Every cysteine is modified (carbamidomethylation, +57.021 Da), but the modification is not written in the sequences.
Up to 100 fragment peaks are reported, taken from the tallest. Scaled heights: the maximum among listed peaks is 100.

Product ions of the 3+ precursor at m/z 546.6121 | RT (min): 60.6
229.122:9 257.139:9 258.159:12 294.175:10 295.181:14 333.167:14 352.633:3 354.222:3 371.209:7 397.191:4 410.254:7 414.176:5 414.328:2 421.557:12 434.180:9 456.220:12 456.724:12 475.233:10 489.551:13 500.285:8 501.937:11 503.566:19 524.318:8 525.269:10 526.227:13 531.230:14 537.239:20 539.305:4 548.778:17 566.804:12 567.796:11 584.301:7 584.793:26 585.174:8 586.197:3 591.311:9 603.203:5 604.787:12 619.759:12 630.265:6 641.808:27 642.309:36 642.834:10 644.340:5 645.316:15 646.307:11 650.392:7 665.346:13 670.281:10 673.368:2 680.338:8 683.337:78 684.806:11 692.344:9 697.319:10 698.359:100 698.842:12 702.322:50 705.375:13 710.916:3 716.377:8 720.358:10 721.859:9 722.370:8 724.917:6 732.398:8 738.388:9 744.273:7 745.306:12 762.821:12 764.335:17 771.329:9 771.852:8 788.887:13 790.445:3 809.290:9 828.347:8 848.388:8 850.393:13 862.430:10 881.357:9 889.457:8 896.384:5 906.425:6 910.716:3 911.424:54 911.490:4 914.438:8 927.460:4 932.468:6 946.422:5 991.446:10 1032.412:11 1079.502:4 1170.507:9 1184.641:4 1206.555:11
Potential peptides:
1. ELLDAGKPMPEYFK - almost certain
Mods: none
Explained intensity: 32%
From protein: Fumarate hydratase class I (SAMN05444388_10878, A0A1M5RAY2)
Species: Flavobacterium johnsoniae
Stretches of unproven order: E1-L2, G6-K7, P8-M9, P10-E11, F13-K14
Ions assigned: y3 2+ 229.122 | y2 294.175 | y5-H2O 2+ 333.167 | y7 2+ 456.220 | y7 2+ isotope 456.724 | y9 2+ 548.778 | y10 2+ 584.301 | y11 2+ 641.808 | y11 2+ isotope 642.309 | y5 683.337 | y12 2+ 698.359 | y7 911.424 | y9-NH3 1079.502

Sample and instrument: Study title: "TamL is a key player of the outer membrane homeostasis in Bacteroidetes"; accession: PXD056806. Derived from Flavobacterium johnsoniae. Sample details: medium: CYE medium. The peptides result from digestion with trypsin. The instrument used was timsTOF Pro.